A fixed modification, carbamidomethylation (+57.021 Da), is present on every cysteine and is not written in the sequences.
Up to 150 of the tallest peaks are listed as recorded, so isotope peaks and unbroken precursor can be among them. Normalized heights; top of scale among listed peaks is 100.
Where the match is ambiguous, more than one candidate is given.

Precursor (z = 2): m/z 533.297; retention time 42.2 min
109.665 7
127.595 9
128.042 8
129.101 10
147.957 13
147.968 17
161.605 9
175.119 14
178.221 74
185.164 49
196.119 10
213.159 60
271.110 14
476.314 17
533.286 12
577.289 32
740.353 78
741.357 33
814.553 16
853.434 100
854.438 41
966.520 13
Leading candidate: VLLYCK[GG]R (prob. 0.99)
Modified residues: a diglycine remnant of ubiquitin on K6
Molecular formula: C47H80N14O12S
Intensity explained: 66%
Backbone bonds with an ion: 5 of 6
Species: Homo sapiens
Residues whose order the peaks leave open: C5-K6
Peak labels:
| m/z | ion |
|---|---|
| 175.119 | y1 |
| 185.164 | a2 |
| 213.159 | b2 |
| 577.289 | y3 |
| 740.353 | y4 |
| 741.357 | y4 iso1 |
| 853.434 | y5 |
| 854.438 | y5 iso1 |
| 966.520 | y6 |

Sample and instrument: The sample was taken from Homo sapiens. Sample conditions: strain: HEK293T; material: cells; genotype: mysterin wild type overexpression; extract: K-ε-GG ubiquitin remnant peptide enrichment. Proteolysis: trypsin. Fragmentation by HCD; spectra measured on Orbitrap Fusion Lumos.